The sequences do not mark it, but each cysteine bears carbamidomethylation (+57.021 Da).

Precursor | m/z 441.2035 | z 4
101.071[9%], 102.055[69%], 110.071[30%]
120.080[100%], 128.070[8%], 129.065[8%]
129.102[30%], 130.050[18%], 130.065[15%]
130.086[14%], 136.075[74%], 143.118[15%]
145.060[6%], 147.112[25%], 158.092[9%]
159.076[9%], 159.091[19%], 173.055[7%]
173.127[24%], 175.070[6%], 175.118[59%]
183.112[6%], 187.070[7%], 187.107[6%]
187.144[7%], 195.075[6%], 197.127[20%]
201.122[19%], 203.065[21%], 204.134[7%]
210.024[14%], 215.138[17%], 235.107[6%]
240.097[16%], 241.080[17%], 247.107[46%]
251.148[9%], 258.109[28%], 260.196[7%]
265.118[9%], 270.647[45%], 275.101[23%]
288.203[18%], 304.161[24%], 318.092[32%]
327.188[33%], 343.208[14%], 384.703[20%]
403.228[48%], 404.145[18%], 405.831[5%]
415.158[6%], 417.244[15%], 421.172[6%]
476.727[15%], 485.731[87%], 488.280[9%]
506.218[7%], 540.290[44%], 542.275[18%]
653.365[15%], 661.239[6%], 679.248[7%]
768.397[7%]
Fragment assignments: y1 +R 175.118, y2 +E 304.161, y3 +V 403.228, y4 +H 540.290, y4^2 270.647, y5 +L 653.365, y5^2 327.188, y6 +D 768.397, y6^2 384.703, y8^2 +SD 485.731, y9^2 +L 542.275, b5 679.248, y1-17 158.092, y8-18^2 476.727, b2-18 275.101, b3-18 404.145, b5-18 661.239, a1 102.055, a2 265.118, internal LS-28 173.127, internal SD-28 175.070, internal LS-18 183.112, internal LS 201.122, internal SD 203.065, internal EQ-18 240.097, internal LH 251.148, internal EQ 258.109, internal SDD 318.092, internal YEQ 421.172, Q immonium 101.071, H immonium 110.071, Y immonium 136.075
Candidate: EYEQELSDDLHVER (high)
Modified residues: none; Elemental formula: C74H112N20O30; Calculated mass: 1760.7853 Da; Mass error: -0.2 ppm; Backbone bonds with an ion: 8 of 13; Protein match: Large ribosomal subunit protein mL55 (MRPL55, Q7Z7F7); Position in protein: 105-118; Species: Homo sapiens; Stretches of unproven order: E1-E5, S7-D8

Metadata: Organism(s): Homo sapiens. Experimental condition: material: colorectal tissue, microdissected cells (FFPE); clinical group: cancer. Cleavage enzyme: trypsin. Ions fragmented via HCD.